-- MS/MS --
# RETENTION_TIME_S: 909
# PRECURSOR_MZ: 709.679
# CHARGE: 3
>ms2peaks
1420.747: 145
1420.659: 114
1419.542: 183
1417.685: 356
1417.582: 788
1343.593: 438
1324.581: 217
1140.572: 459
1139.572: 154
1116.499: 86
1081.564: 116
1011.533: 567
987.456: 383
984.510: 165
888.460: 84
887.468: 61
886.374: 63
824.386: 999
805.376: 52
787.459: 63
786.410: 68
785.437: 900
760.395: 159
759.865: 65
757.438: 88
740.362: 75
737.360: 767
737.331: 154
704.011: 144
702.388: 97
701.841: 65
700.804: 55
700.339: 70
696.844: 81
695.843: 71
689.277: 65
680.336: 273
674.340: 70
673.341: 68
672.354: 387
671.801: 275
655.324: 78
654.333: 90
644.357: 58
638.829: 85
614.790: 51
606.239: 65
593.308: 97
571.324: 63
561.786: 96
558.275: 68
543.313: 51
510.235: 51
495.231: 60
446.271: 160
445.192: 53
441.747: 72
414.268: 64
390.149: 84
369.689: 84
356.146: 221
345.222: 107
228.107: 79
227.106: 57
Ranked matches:
  KVSVEELPEEYSGSM(+15.99)TLGR (0.99)
Modified residues: oxidation on M15
Formula: C90H147N23O34S
Monoisotopic mass: 2126.0202 Da
Protein match: ROK family protein (Amuc_0590, B2UPF0)
Residues: 129-147
Precursor neutral mass: 2126.015 Da
Peak assignments: 345.22 [y3] | 446.27 [y4] | 593.31 [y5] | 680.34 [y6] | 737.36 [y7] | 824.39 [y8] | 987.46 [y9] | 1116.50 [y10] | 671.80 [y12^2] | 414.27 [b4] | 543.31 [b5] | 672.35 [b6] | 785.44 [b7] | 441.75 [b8^2] | 1011.53 [b9] | 1140.57 [b10] | 695.84 [b12^2] | 760.40 [y8-CH4SO] | 1324.58 [y12-H2O] | 654.33 [b6-H2O] | 655.32 [b6-NH3] | 561.79 [b10-H2O^2] | 644.36 [a6] | 704.01 [parent-NH3^3] | 356.15 [PEE internal] | 445.19 [SVEE internal] | 606.24 [PEEYS internal]

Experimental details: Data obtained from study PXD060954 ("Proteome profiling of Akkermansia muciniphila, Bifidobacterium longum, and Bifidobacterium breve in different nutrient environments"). Taxonomy: Akkermansia muciniphila ATCC BAA-835. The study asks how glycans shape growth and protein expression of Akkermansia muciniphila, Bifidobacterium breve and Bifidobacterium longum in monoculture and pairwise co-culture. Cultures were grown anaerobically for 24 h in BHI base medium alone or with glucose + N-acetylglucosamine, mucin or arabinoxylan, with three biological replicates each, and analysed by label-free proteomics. Digestion of the proteins employed trypsin. Acquisition instrument: timsTOF Pro.